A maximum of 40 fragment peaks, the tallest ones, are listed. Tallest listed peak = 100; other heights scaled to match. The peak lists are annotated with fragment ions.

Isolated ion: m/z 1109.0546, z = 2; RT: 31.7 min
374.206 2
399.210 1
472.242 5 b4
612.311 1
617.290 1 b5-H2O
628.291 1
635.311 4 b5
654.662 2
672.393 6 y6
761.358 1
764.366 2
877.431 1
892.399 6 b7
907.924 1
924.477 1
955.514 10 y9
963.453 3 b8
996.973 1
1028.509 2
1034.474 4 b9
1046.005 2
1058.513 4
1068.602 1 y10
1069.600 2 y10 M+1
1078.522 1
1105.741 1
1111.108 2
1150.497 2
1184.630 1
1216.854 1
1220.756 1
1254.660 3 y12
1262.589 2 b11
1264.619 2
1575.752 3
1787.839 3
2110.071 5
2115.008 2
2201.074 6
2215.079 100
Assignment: (cam)-AIETYQEAADLPDAPTDLVK [35%]
Observed mass: 2216.095 Da

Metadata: Source organism: Mus musculus. The digest was prepared with trypsin. Measured on Q Exactive HF (CID).